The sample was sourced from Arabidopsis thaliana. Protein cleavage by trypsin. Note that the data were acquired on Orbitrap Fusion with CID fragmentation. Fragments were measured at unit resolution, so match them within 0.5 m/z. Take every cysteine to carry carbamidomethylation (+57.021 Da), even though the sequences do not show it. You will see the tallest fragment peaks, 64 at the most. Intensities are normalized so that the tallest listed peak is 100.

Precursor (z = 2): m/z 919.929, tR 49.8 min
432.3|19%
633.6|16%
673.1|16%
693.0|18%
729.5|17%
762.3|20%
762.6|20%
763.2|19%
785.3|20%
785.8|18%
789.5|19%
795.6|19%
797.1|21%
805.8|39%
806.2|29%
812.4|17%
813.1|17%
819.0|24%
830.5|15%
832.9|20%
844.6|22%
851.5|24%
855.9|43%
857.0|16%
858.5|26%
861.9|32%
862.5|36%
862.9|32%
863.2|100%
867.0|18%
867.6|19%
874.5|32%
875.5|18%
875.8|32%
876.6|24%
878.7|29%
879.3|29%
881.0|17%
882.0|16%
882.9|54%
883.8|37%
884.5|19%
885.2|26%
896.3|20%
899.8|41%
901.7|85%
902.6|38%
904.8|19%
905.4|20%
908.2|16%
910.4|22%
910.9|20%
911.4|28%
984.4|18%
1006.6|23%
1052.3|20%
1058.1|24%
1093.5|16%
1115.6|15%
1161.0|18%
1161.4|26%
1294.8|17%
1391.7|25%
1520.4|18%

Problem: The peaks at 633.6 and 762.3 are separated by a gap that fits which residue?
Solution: The gap comes to 128.7. The residue that fits is glutamate (E), residue mass 129.0.

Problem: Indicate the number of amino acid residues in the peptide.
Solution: 17 residues.

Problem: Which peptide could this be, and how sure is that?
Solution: SDNIDSNSMLENSLTAK
Reliability: secure

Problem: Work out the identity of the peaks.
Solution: 432.3 y_4+; 633.6 y_6+; 762.3 y_7+; 819.0 y_15++; 858.5 y_8-NH3+; 876.6 y_16++; 910.9 precursor-H2O++; 1006.6 y_9+; 1093.5 y_10+; 1294.8 y_12+; 1391.7 y_13-H2O+

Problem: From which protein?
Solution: Protein CASP (CASP, Q9LS42), residues 298 to 314 (not unique: other genes encoding it, 2).

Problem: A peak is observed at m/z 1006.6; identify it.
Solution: Identity of m/z 1006.6: y_9+ - the last 9 residues (MLENSLTAK), charge 1+.

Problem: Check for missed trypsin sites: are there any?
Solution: Missed cleavages: none.

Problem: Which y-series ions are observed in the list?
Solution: y4, y6, y7, y9, y10, y12, y15 and y16.